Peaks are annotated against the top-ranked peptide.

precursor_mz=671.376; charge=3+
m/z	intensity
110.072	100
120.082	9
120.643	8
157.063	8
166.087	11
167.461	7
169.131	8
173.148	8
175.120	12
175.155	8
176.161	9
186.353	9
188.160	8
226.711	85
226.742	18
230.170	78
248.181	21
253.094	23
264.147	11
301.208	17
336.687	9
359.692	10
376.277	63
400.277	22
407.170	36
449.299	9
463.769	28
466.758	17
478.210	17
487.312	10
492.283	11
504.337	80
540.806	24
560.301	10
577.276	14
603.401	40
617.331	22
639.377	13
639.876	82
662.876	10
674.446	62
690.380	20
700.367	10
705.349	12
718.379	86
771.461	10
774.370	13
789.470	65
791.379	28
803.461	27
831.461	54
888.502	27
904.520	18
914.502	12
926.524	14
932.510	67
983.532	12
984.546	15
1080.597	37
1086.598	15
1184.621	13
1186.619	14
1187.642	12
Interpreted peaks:
* 110.07 = imm(H)
* 230.17 = cleaved tag
* 253.09 = internal-HD
* 301.21 = b1
* 376.28 = y1
* 400.28 = b2
* 407.17 = internal-PGHD
* 463.77 = y6++
* 478.21 = internal-PGHDA
* 487.31 = y2-NH3
* 492.28 = y7++
* 504.34 = y2
* 540.81 = y8++
* 560.30 = b3
* 577.28 = internal-PGHDAV
* 603.40 = y3
* 617.33 = b4
* 674.45 = y4
* 690.38 = a5
* 700.37 = b5-H2O
* 705.35 = b12++
* 718.38 = b5
* 771.46 = y5-H2O
* 789.47 = y5
* 803.46 = a6
* 831.46 = b6
* 904.52 = a7
* 914.50 = b7-H2O
* 926.52 = y6
* 932.51 = b7
* 1080.60 = y8
* 1086.60 = b9
Candidates, best first:
- (tmt)-AVC(cam)GTLTPGHDAVQK(tmt): 99%
Mods: a TMT 6/10/11-plex tag on the N-terminus, carbamidomethylation on C3 and a TMT 6/10/11-plex tag on K15; Molecular formula: C81[13C]8H148N22[15N]2O26S; Backbone bonds with an ion: 14 of 14; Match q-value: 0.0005; Termini: one end was not made by the enzyme; Order taken from the database: none

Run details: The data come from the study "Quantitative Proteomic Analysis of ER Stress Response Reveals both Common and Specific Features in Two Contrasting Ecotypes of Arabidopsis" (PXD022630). The sample analysed here came from Arabidopsis thaliana. Sample conditions: material: whole seedlings. Enzyme: trypsin. Tandem mass spectra were obtained on Q Exactive by means of HCD fragmentation.